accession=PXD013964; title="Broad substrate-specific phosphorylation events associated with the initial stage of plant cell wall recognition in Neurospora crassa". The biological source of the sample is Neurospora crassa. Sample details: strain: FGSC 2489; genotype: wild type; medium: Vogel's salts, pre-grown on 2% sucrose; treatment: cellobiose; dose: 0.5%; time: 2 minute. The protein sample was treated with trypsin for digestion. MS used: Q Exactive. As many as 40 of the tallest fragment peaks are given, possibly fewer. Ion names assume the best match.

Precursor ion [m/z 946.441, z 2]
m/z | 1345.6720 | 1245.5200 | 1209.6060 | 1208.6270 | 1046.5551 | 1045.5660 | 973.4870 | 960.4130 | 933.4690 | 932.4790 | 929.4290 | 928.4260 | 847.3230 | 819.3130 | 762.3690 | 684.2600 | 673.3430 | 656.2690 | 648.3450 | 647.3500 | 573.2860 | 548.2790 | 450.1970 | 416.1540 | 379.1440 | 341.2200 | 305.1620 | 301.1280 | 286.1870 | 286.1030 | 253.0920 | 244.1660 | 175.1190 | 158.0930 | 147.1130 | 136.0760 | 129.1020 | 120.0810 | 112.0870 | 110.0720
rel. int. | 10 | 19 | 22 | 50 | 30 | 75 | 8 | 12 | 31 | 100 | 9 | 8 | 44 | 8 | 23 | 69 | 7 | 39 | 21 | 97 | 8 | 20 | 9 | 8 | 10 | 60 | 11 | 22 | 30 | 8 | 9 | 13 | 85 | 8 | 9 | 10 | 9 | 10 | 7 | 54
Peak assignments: 110.0720 is imm(H) | 112.0870 is imm(R-NH3) | 136.0760 is imm(Y) | 158.0930 is y1-NH3 | 175.1190 is y1 | 253.0920 is int(DH) | 286.1030 is b3-H2O | 301.1280 is int(HY) | 416.1540 is int(DHY) | 548.2790 is y6 | 647.3500 is y7 | 673.3430 is y13²⁺ | 684.2600 is b6 | 762.3690 is y8 | 847.3230 is b7 | 932.4790 is y10 | 960.4130 is b8 | 1045.5660 is y11 | 1208.6270 is y12 | 1345.6720 is y13
Interpretation: [+42.0106]-SSSQDHYIGIDVGTGSAR
Confidence: high, 90%
Mods: acetylation on the N-terminus
Chemical formula: C78H122N24O31
Explained intensity: 66%
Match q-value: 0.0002
From protein: Ribitol kinase (NCU01701, V5IPH8)
Residues: 2-19
Neutral mass: 1890.867 Da
Order taken from the database: S1-D5, G9-I10, G13-A17